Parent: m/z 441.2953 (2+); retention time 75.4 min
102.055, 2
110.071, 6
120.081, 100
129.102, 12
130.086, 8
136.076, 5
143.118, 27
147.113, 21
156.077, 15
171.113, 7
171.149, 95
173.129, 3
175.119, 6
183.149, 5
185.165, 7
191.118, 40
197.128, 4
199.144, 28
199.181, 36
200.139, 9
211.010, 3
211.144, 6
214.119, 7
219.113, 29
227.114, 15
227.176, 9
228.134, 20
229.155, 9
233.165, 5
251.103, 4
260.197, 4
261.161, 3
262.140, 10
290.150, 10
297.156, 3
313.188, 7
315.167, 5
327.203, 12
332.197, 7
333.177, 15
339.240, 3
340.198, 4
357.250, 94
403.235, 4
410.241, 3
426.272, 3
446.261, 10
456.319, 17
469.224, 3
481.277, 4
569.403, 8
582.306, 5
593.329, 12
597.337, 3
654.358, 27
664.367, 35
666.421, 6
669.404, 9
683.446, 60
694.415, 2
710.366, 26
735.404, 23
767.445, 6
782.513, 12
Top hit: VVNVLPLK (confidence 75%) / VVNLVPLK (confidence 20%)
Neutral mass: 880.576 Da
Annotation (top candidate):
129.102 → y1-H2O
130.086 → y1-NH3
147.113 → y1
171.149 → a2
199.144 → b2
260.197 → y2
313.188 → b3
327.203 → int. NVL
339.240 → y3-H2O
357.250 → y3
426.272 → int. VNVL
569.403 → y5
666.421 → y6-NH3
683.446 → y6
782.513 → y7

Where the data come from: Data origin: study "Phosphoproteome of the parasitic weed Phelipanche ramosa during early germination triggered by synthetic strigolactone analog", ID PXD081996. Phenol protein extraction with phosphatase inhibitors, SP3 trypsin digestion, TiO2 phosphopeptide enrichment; nanoLC (PepMap Neo C18, 120 min gradient) on Orbitrap Exploris 240, data-dependent HCD, label-free. The sample: organism: Phelipanche ramosa; material: seeds. The enzyme used for digestion was trypsin. Spectra were recorded on Orbitrap Exploris 240 using HCD fragmentation.